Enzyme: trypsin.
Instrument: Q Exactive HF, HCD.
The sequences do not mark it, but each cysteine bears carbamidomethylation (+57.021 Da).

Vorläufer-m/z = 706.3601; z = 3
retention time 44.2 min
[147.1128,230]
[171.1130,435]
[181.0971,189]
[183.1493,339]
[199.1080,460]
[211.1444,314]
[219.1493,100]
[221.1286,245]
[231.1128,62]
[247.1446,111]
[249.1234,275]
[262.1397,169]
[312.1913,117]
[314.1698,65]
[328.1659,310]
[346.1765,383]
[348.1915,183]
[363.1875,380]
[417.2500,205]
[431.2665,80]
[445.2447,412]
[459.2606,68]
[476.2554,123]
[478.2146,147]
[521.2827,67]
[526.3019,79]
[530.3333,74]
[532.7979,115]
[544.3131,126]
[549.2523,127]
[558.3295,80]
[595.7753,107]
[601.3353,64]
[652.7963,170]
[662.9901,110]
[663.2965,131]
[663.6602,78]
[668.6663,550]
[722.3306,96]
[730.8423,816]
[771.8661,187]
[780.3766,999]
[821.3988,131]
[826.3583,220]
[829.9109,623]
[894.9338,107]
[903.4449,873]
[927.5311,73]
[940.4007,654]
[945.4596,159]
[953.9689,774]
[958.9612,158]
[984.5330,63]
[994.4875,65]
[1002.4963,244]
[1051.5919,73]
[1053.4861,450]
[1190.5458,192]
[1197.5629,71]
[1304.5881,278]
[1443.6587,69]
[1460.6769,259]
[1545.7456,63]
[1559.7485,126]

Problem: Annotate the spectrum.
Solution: 147.1128 is y1+; 171.1130 is int PT-CO; 181.0971 is int PT-H2O; 183.1493 is a2+; 199.1080 is int PT; 211.1444 is b2+; 219.1493 is int FV-CO; 221.1286 is int TF-CO; 231.1128 is int TF-H2O; 247.1446 is int FV; 249.1234 is int TF; 262.1397 is y2+; 312.1913 is b3+; 328.1659 is int PTF-H2O; 346.1765 is int PTF; 348.1915 is int TFV; 363.1875 is y3+; 431.2665 is a4+; 445.2447 is int PTFV; 459.2606 is b4+; 478.2146 is y4+; 530.3333 is a5+; 532.7979 is b10++; 544.3131 is int PTFVV; 549.2523 is y5+; 558.3295 is b5+; 595.7753 is y10++; 601.3353 is int PTFVVG; 652.7963 is y11++; 663.2965 is y6+; 668.6663 is y18+++; 722.3306 is y13-NH3++; 730.8423 is y13++; 771.8661 is y14-NH3++; 780.3766 is y14++; 821.3988 is y15-NH3++; 826.3583 is y7+; 829.9109 is y15++; 894.9338 is y16-NH3++; 903.4449 is y16++; 927.5311 is b9+; 940.4007 is y8+; 945.4596 is y17-NH3++; 953.9689 is y17++; 1002.4963 is y18++; 1053.4861 is y9+; 1190.5458 is y10+; 1304.5881 is y11+; 1443.6587 is y13-NH3+; 1460.6769 is y13+; 1559.7485 is y14+

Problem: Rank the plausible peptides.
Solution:
* IPTFVVGVNHLNYNADTDK [99%]